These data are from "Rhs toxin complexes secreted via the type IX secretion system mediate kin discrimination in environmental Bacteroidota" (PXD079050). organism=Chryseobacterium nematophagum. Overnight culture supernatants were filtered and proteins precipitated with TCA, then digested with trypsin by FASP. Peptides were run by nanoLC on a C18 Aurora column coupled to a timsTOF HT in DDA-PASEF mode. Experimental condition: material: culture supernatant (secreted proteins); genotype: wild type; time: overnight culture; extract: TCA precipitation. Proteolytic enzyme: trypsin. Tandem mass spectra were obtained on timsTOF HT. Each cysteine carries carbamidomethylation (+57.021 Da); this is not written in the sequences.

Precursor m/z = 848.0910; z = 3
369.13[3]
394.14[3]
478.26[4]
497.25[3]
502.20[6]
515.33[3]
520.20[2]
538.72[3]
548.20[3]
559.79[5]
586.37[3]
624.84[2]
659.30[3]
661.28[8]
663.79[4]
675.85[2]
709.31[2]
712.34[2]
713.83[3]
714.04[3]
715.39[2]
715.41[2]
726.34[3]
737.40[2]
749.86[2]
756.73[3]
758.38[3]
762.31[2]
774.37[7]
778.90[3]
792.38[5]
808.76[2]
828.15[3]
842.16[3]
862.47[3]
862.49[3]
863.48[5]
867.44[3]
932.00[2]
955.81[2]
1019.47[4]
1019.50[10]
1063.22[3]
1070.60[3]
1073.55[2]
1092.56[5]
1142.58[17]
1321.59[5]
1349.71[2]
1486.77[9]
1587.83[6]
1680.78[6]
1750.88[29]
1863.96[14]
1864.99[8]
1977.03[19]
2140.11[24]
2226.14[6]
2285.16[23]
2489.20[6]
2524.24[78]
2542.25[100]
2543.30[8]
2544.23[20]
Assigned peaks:
515.33 y(4)
548.20 b(5)-18
586.37 y(5)
661.28 b(6)-18
715.41 y(6)
774.37 b(7)-18
792.38 b(7)
862.49 y(7)
867.44 y(14)-17(2+)
1092.56 y(9)
1142.58 y(19)(2+)
1349.71 y(11)
1486.77 y(12)
1587.83 y(13)
1680.78 b(14)
1750.88 y(14)
1863.96 y(15)
1977.03 y(16)
2140.11 y(17)
2542.25 prec
Assignment: EEGSYLLYTHEKTEFQ(deam)ALLNR
P(correct): 98%
Other possibilities: -
Formula: C114H172N28O38
Theoretical neutral mass: 2541.2387 Da
Precursor mass error: +4.9 ppm
Bonds covered: 13 of 20
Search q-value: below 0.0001
Protein: MACPF domain-containing protein (D1632_02700, A0A3M7LDU7)
Residues: 361-381
Species: Chryseobacterium nematophagum
Residues the ladder does not order: G3-S4, E11-K12, T13-E14, L18-R21